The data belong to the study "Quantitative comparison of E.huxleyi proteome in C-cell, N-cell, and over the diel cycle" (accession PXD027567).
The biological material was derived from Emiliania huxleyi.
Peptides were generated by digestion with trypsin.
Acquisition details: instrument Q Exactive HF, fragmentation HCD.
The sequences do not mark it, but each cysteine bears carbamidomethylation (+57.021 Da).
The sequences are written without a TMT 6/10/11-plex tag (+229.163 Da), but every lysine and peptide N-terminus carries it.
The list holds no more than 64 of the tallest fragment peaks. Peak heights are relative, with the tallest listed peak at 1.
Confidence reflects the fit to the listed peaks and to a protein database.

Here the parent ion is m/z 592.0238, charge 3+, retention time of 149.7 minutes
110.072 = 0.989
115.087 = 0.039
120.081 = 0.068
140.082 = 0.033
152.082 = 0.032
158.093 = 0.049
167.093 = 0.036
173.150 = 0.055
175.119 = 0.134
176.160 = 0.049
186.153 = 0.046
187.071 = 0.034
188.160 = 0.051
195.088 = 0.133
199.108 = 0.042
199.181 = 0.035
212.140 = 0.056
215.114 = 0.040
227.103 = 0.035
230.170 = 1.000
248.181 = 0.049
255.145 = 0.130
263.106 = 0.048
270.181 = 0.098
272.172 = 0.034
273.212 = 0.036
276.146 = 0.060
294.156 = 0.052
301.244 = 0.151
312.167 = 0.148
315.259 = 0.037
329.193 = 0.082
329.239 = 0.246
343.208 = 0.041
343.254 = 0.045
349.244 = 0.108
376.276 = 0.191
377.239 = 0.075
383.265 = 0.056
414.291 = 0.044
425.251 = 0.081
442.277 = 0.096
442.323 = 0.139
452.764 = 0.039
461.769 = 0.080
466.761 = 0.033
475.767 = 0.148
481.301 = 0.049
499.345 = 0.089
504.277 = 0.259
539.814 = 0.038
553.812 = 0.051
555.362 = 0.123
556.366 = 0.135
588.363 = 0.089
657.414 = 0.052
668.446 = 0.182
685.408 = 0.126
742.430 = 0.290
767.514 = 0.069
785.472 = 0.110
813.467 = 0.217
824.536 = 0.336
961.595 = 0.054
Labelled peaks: 175.119 (y1), 272.172 (y2), 329.193 (y3), 442.277 (y4), 555.362 (y5), 668.446 (y6), 767.514 (y7), 824.536 (y8), 961.595 (y9), 481.301 (y9++), 329.239 (b1), 442.323 (b2), 499.345 (b3), 556.366 (b4), 685.408 (b5), 742.430 (b6), 813.467 (b7), 475.767 (b8++), 504.277 (b9++), 553.812 (b10++), 158.093 (y1-NH3), 255.145 (y2-NH3), 312.167 (y3-NH3), 425.251 (y4-NH3), 466.761 (b8-H2O++), 301.244 (a1), 657.414 (a5), 785.472 (a7), 167.093 (int. HG-CO), 187.071 (int. GE), 195.088 (int. HG), 270.181 (int. GVL), 294.156 (int. HGV), 383.265 (int. GVLI), 110.072 (immonium H), 230.170 (cleaved tag)
Proposed peptide: VLGGEGAHGVLILGPR
Est. probability: 99%
Other possibilities: n/a
PTMs: only the fixed ones
Chemical formula: C77[13C]4H137N22[15N]O21
Precursor error: +1.8 ppm
Cleavages seen: 15 of 15
Neutral mass: 1773.050 Da